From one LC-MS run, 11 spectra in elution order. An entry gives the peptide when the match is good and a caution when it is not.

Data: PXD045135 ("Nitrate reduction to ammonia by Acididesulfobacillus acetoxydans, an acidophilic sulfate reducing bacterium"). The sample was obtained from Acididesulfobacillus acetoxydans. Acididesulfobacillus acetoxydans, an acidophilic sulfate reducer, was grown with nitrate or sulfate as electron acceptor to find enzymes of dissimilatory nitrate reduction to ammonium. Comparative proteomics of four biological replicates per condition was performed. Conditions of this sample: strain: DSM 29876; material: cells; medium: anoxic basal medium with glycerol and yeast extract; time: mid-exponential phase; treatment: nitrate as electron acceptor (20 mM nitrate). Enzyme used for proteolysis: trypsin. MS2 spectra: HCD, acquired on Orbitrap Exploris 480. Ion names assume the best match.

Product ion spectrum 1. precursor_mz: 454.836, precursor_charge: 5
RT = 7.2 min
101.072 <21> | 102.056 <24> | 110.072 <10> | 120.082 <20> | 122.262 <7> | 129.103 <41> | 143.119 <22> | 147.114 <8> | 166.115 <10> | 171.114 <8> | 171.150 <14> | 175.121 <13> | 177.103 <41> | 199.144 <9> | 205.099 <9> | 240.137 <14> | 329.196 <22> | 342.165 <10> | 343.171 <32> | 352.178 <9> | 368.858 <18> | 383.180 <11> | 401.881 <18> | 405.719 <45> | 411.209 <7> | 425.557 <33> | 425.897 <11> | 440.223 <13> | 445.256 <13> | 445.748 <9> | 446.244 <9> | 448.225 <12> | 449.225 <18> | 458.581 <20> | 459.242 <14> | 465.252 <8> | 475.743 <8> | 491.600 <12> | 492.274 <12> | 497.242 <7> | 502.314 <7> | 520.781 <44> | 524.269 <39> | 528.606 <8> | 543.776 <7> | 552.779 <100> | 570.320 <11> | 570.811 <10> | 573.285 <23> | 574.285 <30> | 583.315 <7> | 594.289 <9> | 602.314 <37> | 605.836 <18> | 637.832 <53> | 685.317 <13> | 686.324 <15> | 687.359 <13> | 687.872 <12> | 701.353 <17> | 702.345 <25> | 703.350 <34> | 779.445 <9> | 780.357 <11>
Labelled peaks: {"y1": 175.12, "y6²⁺": 383.18, "y8²⁺": 475.74, "y9²⁺": 524.27, "y10²⁺": 552.78, "y10³⁺": 368.86, "y11²⁺": 602.31, "y11³⁺": 401.88, "y12²⁺": 637.83, "y12³⁺": 425.56, "y13²⁺": 687.36, "y13³⁺": 458.58, "y14³⁺": 491.60, "b8²⁺": 449.23, "y3-H2O": 343.17, "y10-CH4SO²⁺": 520.78, "y10-H2O²⁺": 543.78, "y12-CH4SO²⁺": 605.84, "b2-H2O": 240.14, "b4-H2O": 465.25, "b5-H2O": 594.29, "b7-H2O": 780.36, "a1": 102.06, "int. VA-CO": 143.12, "int. VA": 171.11, "int. VV-CO": 171.15, "int. VV": 199.14, "immonium Q": 101.07}
Candidate sequences: {"EKPQEGEVVAVGPGKM[+15.9949]EKGER": 0.90}
Theoretical neutral mass: 2269.1372 Da | Matched intensity: 53% | Taxon: Acididesulfobacillus acetoxydans

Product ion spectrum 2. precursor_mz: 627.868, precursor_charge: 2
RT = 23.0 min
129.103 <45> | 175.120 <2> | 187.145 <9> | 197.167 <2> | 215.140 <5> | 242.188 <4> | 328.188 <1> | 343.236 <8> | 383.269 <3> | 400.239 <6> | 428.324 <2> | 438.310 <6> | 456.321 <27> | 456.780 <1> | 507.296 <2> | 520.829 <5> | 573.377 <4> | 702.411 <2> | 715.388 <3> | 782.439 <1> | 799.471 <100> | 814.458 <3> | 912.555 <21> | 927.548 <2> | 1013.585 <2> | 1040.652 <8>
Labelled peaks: {"y1": 175.12, "y7": 715.39, "y8": 814.46, "y9": 927.55, "b3": 328.19}
Candidate sequences: {"VDILVNNAGIAR": 0.90}
Theoretical neutral mass: 1253.7092 Da | Matched intensity: 4% | Taxon: Acididesulfobacillus acetoxydans
Probably mixed in: TLKIPEATIIR (2+, m/z 627.90): b2 215.14, b3 343.24, b4 456.32, y5 573.38, y7 799.47, y8 912.56, y9 1040.65

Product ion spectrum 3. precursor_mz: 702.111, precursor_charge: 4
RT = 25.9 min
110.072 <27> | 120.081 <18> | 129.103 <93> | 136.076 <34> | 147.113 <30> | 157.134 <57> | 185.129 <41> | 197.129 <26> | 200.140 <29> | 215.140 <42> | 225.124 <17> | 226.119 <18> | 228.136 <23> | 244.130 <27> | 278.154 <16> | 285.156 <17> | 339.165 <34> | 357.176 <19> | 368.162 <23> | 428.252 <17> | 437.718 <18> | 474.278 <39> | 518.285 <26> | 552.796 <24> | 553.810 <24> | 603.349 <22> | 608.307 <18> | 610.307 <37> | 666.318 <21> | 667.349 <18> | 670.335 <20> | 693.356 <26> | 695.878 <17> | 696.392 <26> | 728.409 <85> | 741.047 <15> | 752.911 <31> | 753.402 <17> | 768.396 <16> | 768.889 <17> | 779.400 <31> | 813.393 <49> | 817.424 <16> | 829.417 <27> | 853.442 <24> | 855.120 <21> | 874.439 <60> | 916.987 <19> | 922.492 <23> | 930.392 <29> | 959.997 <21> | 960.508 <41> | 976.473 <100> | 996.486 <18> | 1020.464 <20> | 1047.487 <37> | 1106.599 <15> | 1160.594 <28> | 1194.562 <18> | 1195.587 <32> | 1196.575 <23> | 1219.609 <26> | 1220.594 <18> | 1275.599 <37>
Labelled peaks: {"y8": 728.41, "y10": 922.49, "y11²⁺": 518.29, "y12": 1106.60, "y12²⁺": 553.81, "y13²⁺": 603.35, "y16²⁺": 695.88, "y17²⁺": 752.91, "y20²⁺": 916.99, "y23³⁺": 741.05, "y24³⁺": 779.40, "y26³⁺": 855.12, "b3": 357.18, "b20³⁺": 693.36, "b2-H2O": 225.12, "b3-H2O": 339.17, "a2": 215.14, "int. GAV": 228.14, "int. LNG": 285.16, "immonium H": 110.07}
Candidate sequences: {"ELNLDMEKTNLNGGAVALGHPIGASGAR": 0.90}
Theoretical neutral mass: 2804.4239 Da | Matched intensity: 29% | Taxon: Acididesulfobacillus acetoxydans
Probably mixed in: KDLAYFGEFGTR (2+, m/z 702.36): b2 244.13, b4 428.25, y7 813.39, y9 1047.49, y11 1275.60

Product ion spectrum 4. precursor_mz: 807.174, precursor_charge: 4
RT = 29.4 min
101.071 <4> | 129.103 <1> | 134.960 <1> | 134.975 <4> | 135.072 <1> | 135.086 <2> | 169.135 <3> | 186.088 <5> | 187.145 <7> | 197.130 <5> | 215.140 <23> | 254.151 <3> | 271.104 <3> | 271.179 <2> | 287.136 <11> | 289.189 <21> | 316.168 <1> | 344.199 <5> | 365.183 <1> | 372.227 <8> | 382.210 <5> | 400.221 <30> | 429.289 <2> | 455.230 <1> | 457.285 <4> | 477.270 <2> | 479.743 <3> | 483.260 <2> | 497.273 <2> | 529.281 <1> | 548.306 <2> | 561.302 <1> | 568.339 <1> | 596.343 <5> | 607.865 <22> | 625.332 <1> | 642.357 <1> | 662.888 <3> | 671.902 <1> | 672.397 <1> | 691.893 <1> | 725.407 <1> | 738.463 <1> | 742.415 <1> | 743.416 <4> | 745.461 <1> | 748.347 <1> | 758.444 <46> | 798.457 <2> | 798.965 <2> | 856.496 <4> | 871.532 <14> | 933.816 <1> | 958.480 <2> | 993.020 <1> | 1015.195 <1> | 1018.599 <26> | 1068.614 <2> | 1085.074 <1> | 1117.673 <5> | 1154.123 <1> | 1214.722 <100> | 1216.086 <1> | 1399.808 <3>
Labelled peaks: {"y6": 748.35, "y8": 958.48, "y8²⁺": 479.74, "y9²⁺": 529.28, "b3": 316.17, "b15³⁺": 561.30, "b20²⁺": 1085.07}
Candidate sequences: {"LAMIETLDNGKPIRETTGIDVPLSSDHFR": 0.60, "other": 0.40}
Probably mixed in: LTGQPVFIPLASTAAK (2+, m/z 807.47): b2 215.14, y3 289.19, b4 400.22, y5 477.27, b5 497.27, y6 548.31, b6 596.34, b7 743.42, y8 758.44, b8 856.50, y9 871.53, y10 1018.60, y11 1117.67, y12 1214.72, y14 1399.81

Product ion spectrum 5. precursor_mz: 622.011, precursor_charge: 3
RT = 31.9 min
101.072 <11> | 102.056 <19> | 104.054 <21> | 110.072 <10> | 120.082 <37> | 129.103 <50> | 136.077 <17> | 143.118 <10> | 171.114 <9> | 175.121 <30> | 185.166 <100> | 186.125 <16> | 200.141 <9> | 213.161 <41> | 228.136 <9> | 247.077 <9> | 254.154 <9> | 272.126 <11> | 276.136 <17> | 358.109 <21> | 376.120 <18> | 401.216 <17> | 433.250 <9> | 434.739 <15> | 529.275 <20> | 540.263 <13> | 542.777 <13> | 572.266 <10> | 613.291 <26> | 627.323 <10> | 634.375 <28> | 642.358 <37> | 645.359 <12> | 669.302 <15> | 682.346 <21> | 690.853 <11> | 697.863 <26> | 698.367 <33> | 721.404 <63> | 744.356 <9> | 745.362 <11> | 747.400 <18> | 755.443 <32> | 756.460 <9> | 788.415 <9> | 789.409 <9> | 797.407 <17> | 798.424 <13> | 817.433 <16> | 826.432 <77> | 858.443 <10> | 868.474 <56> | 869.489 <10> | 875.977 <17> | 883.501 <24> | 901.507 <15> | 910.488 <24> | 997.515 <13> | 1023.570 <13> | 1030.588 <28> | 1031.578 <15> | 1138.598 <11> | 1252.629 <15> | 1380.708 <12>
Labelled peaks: {"y1": 175.12, "y4": 540.26, "y5": 669.30, "y6": 797.41, "y7": 910.49, "y8": 1023.57, "y9": 1138.60, "y10": 1252.63, "y11": 1380.71, "y11²⁺": 690.85, "y12²⁺": 747.40, "y14²⁺": 826.43, "y15²⁺": 875.98, "b2": 213.16, "y11-NH3²⁺": 682.35, "y13-NH3²⁺": 789.41, "y14-H2O²⁺": 817.43, "a2": 185.17, "immonium Q": 101.07, "immonium E": 102.06, "immonium M": 104.05, "immonium Y": 136.08}
Candidate sequences: {"LVGTIQNDILKEYMAR": 0.99}
Theoretical neutral mass: 1862.9924 Da | Matched intensity: 40% | Taxon: Acididesulfobacillus acetoxydans
Probably mixed in: VLFQILQPER (2+, m/z 621.87): y3 401.22, y4 529.28, y5 642.36, y6 755.44, y7 883.50

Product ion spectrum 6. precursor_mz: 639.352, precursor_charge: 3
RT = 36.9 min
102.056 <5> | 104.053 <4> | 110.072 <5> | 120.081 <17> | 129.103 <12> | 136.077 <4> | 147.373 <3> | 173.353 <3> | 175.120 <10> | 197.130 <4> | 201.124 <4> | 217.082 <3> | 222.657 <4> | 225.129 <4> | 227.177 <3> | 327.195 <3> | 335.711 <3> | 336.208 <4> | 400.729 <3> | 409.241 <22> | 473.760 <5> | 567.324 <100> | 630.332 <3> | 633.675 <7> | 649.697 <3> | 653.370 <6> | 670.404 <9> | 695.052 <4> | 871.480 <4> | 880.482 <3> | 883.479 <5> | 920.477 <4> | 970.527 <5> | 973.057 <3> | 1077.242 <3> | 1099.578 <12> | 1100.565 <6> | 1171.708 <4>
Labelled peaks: {"y1": 175.12, "y3²⁺": 222.66, "y5": 670.40, "y6²⁺": 409.24, "y7²⁺": 473.76, "y13³⁺": 567.32, "b2": 217.08, "b8": 970.53, "b9": 1099.58, "y5-NH3": 653.37, "y5-NH3²⁺": 327.20, "y6-NH3²⁺": 400.73, "precursor-NH3³⁺": 633.68, "immonium E": 102.06, "immonium F": 120.08}
Candidate sequences: {"TDIRELLEEFPEIRR": 0.90}
Theoretical neutral mass: 1915.0163 Da | Matched intensity: 69% | Taxon: Acididesulfobacillus acetoxydans

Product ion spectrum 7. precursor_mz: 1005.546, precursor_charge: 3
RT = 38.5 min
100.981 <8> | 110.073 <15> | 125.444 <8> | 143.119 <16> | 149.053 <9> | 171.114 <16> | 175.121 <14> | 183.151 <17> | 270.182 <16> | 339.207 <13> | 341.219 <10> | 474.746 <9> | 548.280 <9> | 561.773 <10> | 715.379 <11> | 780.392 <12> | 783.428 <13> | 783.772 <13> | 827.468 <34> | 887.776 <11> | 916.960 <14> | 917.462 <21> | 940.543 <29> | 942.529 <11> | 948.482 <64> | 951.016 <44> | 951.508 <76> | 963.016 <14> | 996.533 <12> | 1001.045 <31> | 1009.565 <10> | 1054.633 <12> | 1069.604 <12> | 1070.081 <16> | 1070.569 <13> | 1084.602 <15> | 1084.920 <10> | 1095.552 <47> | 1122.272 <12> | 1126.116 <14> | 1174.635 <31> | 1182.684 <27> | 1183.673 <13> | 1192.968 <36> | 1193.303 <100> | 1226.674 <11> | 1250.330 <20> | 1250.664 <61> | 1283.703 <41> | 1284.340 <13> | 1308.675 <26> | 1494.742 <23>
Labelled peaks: {"y1": 175.12, "y6": 780.39, "y8": 948.48, "y8²⁺": 474.75, "y9": 1095.55, "y9²⁺": 548.28, "y12": 1308.68, "y14": 1494.74, "y17²⁺": 916.96, "b8": 827.47, "b9": 940.54, "b11": 1182.68, "b19-H2O²⁺": 951.51, "int. PIQ": 339.21, "y17²⁺+i": 917.46}
Candidate sequences: {"VNEKTAALLIEPIQGEGGVFPASEEFLR": 0.90}
Theoretical neutral mass: 3013.5761 Da | Matched intensity: 37% | Taxon: Acididesulfobacillus acetoxydans

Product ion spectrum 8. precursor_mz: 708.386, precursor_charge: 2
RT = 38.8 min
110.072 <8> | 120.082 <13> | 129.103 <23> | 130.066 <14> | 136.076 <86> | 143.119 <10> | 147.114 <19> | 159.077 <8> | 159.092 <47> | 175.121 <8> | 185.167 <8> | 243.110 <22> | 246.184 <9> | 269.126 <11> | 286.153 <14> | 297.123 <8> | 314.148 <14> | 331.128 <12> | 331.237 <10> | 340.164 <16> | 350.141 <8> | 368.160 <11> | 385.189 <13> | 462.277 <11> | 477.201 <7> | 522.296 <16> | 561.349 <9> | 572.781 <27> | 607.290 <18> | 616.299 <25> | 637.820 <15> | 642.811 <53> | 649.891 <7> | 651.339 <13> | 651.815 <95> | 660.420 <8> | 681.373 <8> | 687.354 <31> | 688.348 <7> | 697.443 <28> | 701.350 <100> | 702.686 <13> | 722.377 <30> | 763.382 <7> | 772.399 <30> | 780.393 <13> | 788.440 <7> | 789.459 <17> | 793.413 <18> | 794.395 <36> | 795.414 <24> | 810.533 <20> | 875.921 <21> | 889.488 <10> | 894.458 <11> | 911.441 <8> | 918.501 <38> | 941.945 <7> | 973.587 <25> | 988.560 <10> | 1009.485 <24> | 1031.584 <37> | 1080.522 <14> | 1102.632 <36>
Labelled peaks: {"y1": 147.11, "y3": 331.24, "y4": 462.28, "y5": 561.35, "y6": 660.42, "y7": 789.46, "y8": 918.50, "y9": 1031.58, "y10": 1102.63, "b3": 243.11, "b4": 314.15, "b5": 385.19, "y1-H2O": 129.10, "b4-NH3": 297.12, "b5-NH3": 368.16, "a4": 286.15}
Candidate sequences: {"AGNAALEEVVMALK": 0.99}
Theoretical neutral mass: 1414.7490 Da | Matched intensity: 22% | Taxon: Acididesulfobacillus acetoxydans
Probably mixed in: AGGRIPENPHDSAVWYADTAAEFEVK (4+, m/z 708.34): y2 246.18, y4 522.30, y5 651.34, b7 681.37, y6 722.38, y7 793.41, b8 795.41, y8 894.46, y9 1009.49, y10 1080.52

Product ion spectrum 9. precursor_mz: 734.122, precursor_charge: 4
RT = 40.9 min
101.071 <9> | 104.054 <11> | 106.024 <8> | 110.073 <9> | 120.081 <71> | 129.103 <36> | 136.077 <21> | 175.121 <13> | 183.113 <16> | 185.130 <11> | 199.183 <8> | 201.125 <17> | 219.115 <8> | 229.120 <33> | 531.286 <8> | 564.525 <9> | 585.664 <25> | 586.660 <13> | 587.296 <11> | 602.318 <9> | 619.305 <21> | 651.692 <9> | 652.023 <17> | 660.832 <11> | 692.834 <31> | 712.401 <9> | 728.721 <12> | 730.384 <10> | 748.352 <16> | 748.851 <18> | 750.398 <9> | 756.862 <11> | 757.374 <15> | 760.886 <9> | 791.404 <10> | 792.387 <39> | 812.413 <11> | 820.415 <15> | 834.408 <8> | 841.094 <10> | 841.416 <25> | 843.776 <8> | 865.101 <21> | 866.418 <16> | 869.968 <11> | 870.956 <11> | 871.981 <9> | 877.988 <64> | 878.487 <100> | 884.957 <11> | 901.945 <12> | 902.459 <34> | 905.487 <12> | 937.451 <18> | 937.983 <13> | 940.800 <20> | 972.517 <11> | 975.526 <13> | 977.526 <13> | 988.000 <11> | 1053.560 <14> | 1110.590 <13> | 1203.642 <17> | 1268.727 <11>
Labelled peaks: {"y1": 175.12, "y6": 750.40, "y11²⁺": 619.31, "y12²⁺": 692.83, "y13²⁺": 756.86, "y14²⁺": 792.39, "y22³⁺": 841.09, "y24³⁺": 902.46, "y25³⁺": 940.80, "b2": 229.12, "b9²⁺": 531.29, "b11": 1203.64, "b11²⁺": 602.32, "b22³⁺": 820.42, "y12-CH4SO²⁺": 660.83, "y13-NH3²⁺": 748.35, "a2": 201.13, "immonium Q": 101.07, "immonium M": 104.05, "immonium F": 120.08, "immonium Y": 136.08, "y13-NH3²⁺+i": 748.85}
Candidate sequences: {"LDLASYRELAAFAQFGSDLDKM[+15.9949]TQAR": 0.90}
Theoretical neutral mass: 2932.4389 Da | Matched intensity: 40% | Taxon: Acididesulfobacillus acetoxydans

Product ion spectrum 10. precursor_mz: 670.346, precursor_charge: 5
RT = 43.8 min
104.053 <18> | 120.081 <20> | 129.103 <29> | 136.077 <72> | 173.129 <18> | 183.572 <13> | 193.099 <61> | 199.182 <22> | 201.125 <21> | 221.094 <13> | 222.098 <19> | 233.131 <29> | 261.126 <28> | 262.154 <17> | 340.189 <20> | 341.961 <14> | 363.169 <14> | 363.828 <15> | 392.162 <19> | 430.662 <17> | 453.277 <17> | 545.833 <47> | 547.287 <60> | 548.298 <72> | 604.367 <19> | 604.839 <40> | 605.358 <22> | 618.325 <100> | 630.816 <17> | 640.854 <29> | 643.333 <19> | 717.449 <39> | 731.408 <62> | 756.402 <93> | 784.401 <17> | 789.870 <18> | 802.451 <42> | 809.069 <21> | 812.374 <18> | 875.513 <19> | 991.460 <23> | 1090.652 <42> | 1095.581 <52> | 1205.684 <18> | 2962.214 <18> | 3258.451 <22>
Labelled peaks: {"y5": 604.37, "y6": 717.45, "y9": 1090.65, "y9²⁺": 545.83, "y10": 1205.68, "b2": 221.09, "b7": 812.37, "y1-H2O": 129.10, "y19-NH3²⁺": 1095.58, "a2": 193.10, "immonium M": 104.05, "immonium Y": 136.08}
Candidate sequences: {"GYISPYMITDTDKMEAVLNDPYILITDKK": 0.60, "other": 0.40}
Probably mixed in: TRDNVGLPIELALAAVDSR (3+, m/z 670.71): y2 262.15, y5 547.29, y6 618.33, y7 731.41, b7 756.40, y8 802.45

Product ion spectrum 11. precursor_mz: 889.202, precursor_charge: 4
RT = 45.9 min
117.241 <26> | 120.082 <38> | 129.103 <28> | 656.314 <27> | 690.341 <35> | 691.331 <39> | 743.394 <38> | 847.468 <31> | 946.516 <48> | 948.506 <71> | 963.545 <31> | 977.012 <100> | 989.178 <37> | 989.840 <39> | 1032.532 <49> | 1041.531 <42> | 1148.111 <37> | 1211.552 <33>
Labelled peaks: {"y6": 691.33, "y13²⁺": 743.39, "y17²⁺": 948.51, "y18²⁺": 977.01, "y21²⁺": 1148.11, "b7": 690.34, "y19-NH3²⁺": 1032.53, "immonium F": 120.08}
Candidate sequences: {"AGLFDVSHM[+15.9949]GEVDVQGPEALAFVNHLITNDVSR": 0.60, "other": 0.40}